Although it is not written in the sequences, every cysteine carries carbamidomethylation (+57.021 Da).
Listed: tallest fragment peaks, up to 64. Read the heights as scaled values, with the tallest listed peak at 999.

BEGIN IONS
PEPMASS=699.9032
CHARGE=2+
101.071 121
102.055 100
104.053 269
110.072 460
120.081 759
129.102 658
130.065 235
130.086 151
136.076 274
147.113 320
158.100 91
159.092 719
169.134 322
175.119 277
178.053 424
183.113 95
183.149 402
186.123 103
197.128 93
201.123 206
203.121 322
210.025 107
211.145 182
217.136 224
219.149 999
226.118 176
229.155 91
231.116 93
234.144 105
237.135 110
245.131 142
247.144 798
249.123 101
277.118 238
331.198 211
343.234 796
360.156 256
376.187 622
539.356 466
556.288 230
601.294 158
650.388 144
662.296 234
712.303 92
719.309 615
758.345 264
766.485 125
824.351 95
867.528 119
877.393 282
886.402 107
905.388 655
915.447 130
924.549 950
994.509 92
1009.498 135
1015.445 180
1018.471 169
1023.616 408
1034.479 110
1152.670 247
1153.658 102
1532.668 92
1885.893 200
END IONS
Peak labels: y(1) (147.11), y(3) (343.23), y(5) (539.36), y(7) (766.49), y(8) (867.53), y(9) (924.55), y(10) (1023.62), y(11) (1152.67), b(2) (247.14), b(3) (376.19), y(1)-H2O (129.10), y(1)-NH3 (130.09), y(2)-NH3 (229.16), y(6)-NH3 (650.39), a(2) (219.15), imm. Q (101.07), imm. E (102.06), imm. F (120.08)
Leading candidate: VFEVGTVQPVPVK (0.99)
Modified residues: none | Formula: C66H107N15O18 | Monoisotopic mass: 1397.7919 Da | Bond coverage: 8 of 12 | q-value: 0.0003 | Protein's organism: Nematostella vectensis | Measured neutral mass: 1397.792 Da | Residues whose order the peaks leave open: V1-F2, V7-Q8, P9-V10, P11-V12

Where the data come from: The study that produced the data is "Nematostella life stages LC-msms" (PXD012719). The sample originates from Nematostella vectensis. The protein sample was treated with trypsin for digestion. Note that the instrument was Q Exactive. Fragment peaks have been charge-reduced to 1+ wherever their charge could be determined.